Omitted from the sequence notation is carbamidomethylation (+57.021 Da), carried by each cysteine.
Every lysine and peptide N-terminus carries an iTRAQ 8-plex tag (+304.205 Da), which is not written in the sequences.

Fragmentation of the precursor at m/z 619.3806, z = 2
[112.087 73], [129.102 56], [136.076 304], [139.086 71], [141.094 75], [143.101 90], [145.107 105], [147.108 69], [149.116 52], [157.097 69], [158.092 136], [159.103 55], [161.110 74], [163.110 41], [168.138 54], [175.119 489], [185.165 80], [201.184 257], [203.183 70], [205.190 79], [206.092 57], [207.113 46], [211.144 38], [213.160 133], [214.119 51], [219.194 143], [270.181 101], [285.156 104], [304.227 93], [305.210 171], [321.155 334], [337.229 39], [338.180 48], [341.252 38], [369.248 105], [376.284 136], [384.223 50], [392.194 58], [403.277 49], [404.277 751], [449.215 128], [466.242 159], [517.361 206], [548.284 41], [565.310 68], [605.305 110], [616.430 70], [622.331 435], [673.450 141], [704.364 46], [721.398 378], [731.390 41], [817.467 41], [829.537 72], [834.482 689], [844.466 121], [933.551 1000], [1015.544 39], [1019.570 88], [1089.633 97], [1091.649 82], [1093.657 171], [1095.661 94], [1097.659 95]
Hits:
#1 VIVGVGAYR, 99%
Modifications: only the fixed ones
Elemental formula: C50[13C]7H96N15[15N]O14
Monoisotopic mass: 1236.7497 Da
From protein: Aspartate transaminase (PTTT1_LOCUS37467, A0A8J9X6H1)
Protein positions: 58-66
Protein's organism: Phaeodactylum tricornutum
What each peak is: 404.28 b1, 834.48 y8, 175.12 y1, 622.33 y6, 721.40 y7, 321.16 y2-NH3, 136.08 immonium Y, 517.36 b2, 305.21 tag ion, 466.24 y4, 673.45 b4, 158.09 y1-NH3, 376.28 a1, 213.16 int IV, 449.22 y4-NH3, 605.31 y6-NH3, 369.25 int IVGV, 285.16 int GVGA, 270.18 int IVG, 185.17 int IV-CO, 112.09 immonium R-NH3, 829.54 b6, 616.43 b3, 157.10 int VG, 565.31 y5, 392.19 y3-NH3, 129.10 int VG-CO, 214.12 int GVG, 338.18 y2, 704.36 y7-NH3, 817.47 y8-NH3, 548.28 y5-NH3

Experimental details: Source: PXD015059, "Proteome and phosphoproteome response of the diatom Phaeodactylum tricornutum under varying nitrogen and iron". Sample: Phaeodactylum tricornutum. Conditions of this sample: material: cells. The proteins had been digested by trypsin. Measurements were performed with LTQ Orbitrap Velos as the instrument.